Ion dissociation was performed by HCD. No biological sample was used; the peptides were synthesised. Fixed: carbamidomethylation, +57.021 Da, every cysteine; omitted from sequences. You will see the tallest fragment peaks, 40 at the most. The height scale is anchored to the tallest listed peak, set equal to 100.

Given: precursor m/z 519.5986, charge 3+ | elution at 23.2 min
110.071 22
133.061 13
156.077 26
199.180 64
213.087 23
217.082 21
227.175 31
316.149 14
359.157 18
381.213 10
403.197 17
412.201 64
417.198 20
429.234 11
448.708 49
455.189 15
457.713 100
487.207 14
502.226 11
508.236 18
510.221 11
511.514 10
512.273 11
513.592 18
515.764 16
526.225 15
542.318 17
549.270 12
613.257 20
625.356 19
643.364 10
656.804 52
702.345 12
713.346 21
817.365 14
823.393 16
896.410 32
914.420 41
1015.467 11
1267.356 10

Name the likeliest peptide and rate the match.
ILSEVTPDQSKPEN (confidence 0.99)

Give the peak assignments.
133.061 (y1+); 359.157 (y3+); 702.345 (y6+); 817.365 (y7+); 914.420 (y8+); 457.713 (y8++); 1015.467 (y9+); 508.236 (y9++); 227.175 (b2+); 542.318 (b5+); 643.364 (b6+); 896.410 (y8-H2O+); 448.708 (y8-H2O++); 656.804 (y12-H2O++); 713.346 (y13-H2O++); 625.356 (b6-H2O+); 199.180 (a2+); 513.592 (precursor-H2O+++); 213.087 (internal PD); 217.082 (internal SE); 316.149 (internal SEV); 417.198 (internal SEVT); 429.234 (internal LSEV)

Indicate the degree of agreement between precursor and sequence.
The theoretical value, m/z 519.5983, yields a relative error of +0.6 ppm.

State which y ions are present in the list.
y1, y3, y6, y7, y8 and y9.